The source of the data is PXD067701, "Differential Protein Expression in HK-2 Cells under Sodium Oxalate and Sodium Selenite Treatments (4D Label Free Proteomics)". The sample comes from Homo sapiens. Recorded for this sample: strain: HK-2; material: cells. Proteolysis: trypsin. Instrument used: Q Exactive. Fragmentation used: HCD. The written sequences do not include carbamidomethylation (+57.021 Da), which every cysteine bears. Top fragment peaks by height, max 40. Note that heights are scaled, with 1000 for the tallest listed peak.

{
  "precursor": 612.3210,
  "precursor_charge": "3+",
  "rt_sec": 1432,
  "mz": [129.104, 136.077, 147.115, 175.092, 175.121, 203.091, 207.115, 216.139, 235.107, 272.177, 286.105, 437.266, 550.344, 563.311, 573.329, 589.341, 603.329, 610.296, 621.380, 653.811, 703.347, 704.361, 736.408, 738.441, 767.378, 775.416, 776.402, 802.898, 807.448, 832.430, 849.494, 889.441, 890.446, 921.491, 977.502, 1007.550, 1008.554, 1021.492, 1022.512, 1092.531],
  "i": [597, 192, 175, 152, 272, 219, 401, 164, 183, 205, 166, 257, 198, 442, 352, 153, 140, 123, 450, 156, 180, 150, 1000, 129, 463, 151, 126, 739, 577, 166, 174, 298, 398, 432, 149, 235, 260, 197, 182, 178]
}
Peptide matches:
- NGPQDHSHLLYSTIPR (85%)
- anything else (15%)
PTMs: none
Theoretical neutral mass: 1833.9122 Da
Bonds covered: 5 of 15
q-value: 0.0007
Protein: Catenin delta-1 (CTNND1, O60716)
Position in protein: 86-101
Measured neutral mass: 1833.941 Da
Specificity: one end was not made by the enzyme
Peaks accounted for: 736.408 = y6 | 175.121 = y1 | 272.177 = y2 | 136.077 = Imm-Y | 849.494 = y7 | 832.430 = y14++ | 775.416 = y13-NH3++